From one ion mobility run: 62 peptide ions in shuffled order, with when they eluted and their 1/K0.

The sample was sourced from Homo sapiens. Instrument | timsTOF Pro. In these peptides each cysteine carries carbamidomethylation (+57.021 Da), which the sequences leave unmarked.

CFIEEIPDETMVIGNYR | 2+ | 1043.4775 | 84.4 min | 1.179
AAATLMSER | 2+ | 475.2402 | 26.3 min | 0.816
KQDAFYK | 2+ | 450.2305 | 6.3 min | 0.795
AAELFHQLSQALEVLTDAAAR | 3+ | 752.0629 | 106.6 min | 0.924
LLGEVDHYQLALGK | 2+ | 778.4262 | 59.4 min | 1.079
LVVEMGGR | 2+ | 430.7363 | 18.8 min | 0.789
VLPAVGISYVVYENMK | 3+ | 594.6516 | 87.1 min | 0.931
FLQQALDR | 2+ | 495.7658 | 39.4 min | 0.840
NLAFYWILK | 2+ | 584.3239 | 89.4 min | 0.895
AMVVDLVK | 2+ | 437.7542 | 50.4 min | 0.794
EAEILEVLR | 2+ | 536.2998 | 67.1 min | 0.853
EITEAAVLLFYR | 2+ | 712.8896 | 86.3 min | 1.069
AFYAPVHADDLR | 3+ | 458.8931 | 45.9 min | 0.859
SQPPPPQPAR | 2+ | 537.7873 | 17.3 min | 0.824
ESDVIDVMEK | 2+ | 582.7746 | 48.7 min | 0.885
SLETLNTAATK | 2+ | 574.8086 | 73.3 min | 0.906
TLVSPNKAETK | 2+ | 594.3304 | 17.2 min | 0.907
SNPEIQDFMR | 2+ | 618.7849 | 53.4 min | 0.905
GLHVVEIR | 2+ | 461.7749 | 33.4 min | 0.852
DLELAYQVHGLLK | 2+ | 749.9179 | 70.7 min | 1.074
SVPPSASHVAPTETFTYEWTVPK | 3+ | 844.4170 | 67.3 min | 1.002
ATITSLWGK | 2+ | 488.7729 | 54.7 min | 0.831
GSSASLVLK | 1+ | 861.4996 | 30.9 min | 1.220
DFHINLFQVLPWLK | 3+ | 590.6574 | 107.6 min | 0.868
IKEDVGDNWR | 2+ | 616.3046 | 30.5 min | 0.921
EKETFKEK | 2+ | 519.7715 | 13.6 min | 0.837
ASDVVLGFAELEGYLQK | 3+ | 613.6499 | 97.3 min | 0.871
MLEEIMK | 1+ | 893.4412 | 45.4 min | 1.087
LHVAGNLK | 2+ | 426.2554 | 18.9 min | 0.792
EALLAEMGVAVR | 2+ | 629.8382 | 69.3 min | 0.935
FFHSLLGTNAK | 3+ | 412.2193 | 43.9 min | 0.761
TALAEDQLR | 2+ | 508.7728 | 31.6 min | 0.850
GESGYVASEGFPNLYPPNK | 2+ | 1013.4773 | 65.7 min | 1.177
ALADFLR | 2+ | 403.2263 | 53.3 min | 0.775
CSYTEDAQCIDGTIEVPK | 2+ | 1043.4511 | 58.3 min | 1.151
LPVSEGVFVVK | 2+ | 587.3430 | 61.2 min | 0.902
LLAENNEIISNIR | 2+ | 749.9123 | 59.1 min | 1.017
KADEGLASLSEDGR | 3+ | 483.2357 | 33.1 min | 0.780
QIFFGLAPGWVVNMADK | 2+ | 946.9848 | 101.9 min | 1.147
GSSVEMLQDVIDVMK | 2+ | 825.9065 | 93.9 min | 1.069
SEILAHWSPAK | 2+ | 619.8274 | 41.1 min | 0.935
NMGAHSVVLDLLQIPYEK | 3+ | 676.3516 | 87.0 min | 0.881
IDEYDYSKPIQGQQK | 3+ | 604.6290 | 35.3 min | 0.880
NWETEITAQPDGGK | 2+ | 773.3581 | 48.9 min | 0.982
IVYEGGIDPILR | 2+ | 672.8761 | 65.7 min | 0.987
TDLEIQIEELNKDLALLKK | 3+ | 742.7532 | 86.8 min | 0.978
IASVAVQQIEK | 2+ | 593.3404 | 40.1 min | 0.904
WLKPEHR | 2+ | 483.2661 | 9.9 min | 0.805
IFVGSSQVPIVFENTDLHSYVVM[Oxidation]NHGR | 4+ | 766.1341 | 76.3 min | 0.972
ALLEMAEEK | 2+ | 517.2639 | 44.3 min | 0.865
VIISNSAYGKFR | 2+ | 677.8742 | 60.5 min | 0.970
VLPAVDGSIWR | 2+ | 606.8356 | 65.3 min | 0.887
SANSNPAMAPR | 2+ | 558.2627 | 18.5 min | 0.846
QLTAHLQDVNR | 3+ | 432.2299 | 29.7 min | 0.815
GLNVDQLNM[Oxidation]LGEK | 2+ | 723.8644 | 55.0 min | 0.997
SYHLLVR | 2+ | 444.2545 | 30.5 min | 0.793
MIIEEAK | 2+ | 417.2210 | 29.7 min | 0.793
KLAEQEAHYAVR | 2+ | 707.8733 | 21.3 min | 1.002
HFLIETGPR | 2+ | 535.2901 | 36.9 min | 0.880
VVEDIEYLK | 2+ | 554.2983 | 49.7 min | 0.900
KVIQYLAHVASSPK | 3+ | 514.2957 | 36.8 min | 0.845
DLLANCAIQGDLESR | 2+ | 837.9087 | 63.3 min | 1.088